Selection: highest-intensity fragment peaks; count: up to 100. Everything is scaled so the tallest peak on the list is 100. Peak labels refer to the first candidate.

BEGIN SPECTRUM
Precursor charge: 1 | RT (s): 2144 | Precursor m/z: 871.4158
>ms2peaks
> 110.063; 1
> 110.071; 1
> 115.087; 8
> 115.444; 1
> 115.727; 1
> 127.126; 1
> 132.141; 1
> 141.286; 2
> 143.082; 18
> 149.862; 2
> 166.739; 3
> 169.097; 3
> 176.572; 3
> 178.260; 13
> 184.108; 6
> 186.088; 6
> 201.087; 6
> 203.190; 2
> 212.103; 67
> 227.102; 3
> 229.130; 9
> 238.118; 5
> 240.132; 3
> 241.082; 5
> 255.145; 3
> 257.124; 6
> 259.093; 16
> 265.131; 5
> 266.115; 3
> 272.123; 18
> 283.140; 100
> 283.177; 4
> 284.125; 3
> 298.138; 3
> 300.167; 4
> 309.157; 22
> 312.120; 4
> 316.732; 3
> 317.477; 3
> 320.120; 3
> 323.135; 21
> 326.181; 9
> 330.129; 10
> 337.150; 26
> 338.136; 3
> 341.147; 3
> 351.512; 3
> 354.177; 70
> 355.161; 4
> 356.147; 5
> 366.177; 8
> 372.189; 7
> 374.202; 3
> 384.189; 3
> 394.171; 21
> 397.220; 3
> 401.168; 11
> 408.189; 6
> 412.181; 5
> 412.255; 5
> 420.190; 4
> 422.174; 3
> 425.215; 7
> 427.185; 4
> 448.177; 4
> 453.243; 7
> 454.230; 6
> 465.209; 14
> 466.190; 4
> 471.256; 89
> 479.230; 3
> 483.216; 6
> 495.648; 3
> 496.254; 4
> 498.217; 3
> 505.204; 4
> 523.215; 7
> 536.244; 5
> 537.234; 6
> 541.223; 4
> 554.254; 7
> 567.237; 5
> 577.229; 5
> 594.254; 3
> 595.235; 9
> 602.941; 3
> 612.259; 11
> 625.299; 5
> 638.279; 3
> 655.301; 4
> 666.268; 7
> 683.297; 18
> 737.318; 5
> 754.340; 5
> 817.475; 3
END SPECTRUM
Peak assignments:
374.202: y4
471.256: y5 +P
143.082: b2 +AA
272.123: b3 +E
401.168: b4 +E
498.217: b5 +P
612.259: b6 +N
683.297: b7 +A
754.340: b8 +A
454.230: y5-17
594.254: b6-18
595.235: b6-17
666.268: b7-17
737.318: b8-17
115.087: a2
655.301: a7
257.124: int. NAA
283.140: int. PNA
312.120: int. AEE-18
323.135: int. EPN-18
330.129: int. AEE
338.136: int. EEP-18
341.147: int. EPN
354.177: int. PNAA
356.147: int. EEP
412.181: int. EPNA
Proposed peptide: AAEEPNAAV
Confidence in the match: confident, 99%
Competing matches: n/a
PTMs: none | Monoisotopic mass: 870.4083 Da | Backbone bonds with an ion: 7 of 8 | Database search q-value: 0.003 | Protein: Heat shock protein HSP 90-beta (HSP90AB1, P08238) | Taxon: Homo sapiens | Stretches of unproven order: none

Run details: Sample: Homo sapiens. Sample details: clinical group: acute myeloid leukemia; extract: HLA-bound peptides (immunoprecipitation). Which protease was used? None; the peptides were measured undigested. The experiment used HCD for fragmentation.